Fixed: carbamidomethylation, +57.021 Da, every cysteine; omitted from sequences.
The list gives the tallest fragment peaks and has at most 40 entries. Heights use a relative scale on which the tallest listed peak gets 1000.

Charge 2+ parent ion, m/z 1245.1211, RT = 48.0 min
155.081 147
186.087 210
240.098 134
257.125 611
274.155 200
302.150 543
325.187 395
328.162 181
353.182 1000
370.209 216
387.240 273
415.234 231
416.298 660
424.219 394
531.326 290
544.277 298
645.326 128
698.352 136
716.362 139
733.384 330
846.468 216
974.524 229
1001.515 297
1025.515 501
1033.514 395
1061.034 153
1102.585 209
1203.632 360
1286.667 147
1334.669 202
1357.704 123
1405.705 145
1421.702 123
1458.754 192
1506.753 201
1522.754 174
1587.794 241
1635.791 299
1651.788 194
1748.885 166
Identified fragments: none
Putative peptide: not identified
Precursor neutral mass: 2488.228 Da

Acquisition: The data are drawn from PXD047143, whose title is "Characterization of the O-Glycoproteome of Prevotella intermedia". The biological source of the sample is Prevotella intermedia ATCC 25611 = DSM 20706. Experimental condition: strain: ATCC 25611. Proteolysis: trypsin. Precursors were fragmented using HCD; instrument: Orbitrap Fusion Lumos.